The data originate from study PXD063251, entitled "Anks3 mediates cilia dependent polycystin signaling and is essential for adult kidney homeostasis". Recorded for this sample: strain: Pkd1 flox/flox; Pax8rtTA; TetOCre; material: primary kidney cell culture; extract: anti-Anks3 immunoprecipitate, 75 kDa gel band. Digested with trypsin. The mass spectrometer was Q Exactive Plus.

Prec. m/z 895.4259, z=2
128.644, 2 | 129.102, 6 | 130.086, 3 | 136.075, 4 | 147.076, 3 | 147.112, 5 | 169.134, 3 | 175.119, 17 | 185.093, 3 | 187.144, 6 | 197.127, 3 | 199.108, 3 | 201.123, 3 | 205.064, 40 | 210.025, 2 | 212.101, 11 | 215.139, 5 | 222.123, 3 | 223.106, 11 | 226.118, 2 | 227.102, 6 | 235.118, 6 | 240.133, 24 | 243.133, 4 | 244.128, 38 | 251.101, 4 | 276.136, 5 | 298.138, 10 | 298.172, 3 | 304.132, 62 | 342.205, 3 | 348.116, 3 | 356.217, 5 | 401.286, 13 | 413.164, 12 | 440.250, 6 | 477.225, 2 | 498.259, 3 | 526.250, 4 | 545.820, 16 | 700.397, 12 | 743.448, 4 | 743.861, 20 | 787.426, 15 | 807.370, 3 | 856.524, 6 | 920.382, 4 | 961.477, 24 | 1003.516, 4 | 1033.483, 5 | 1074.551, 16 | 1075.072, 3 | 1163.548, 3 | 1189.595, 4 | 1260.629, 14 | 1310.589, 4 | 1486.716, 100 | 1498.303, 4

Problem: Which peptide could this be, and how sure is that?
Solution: M[Oxidation]GVPEADLC[Propionamide]SPSDLLR
Match probability: 90%

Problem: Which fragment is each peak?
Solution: {"y13+": 1486.716, "b3+": 304.132, "b2+": 205.064, "y8+": 961.477, "b3-CH4SO+": 240.133, "y13++": 743.861, "y1+": 175.119, "y9+": 1074.551, "y7+": 787.426, "y11+": 1260.629, "y3+": 401.286, "int(PEAD)": 413.164, "y6+": 700.397, "int(PEA)": 298.138, "int(PE)": 227.102, "a3+": 276.136, "y10+": 1189.595, "int(PEADL)": 526.250, "int(VP-CO)": 169.134, "int(VP)": 197.127, "int(SP)": 185.093, "int(PE-CO)": 199.108}

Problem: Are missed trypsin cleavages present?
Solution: None present.

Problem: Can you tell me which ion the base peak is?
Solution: The signal at m/z 1486.716 is annotated y13+: the last 13 residues (PEADLCSPSDLLR), charge 1+.

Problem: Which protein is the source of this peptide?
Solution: Leucine-rich repeat and calponin homology domain-containing protein 4 (Lrch4, Q921G6), residues 611 to 626.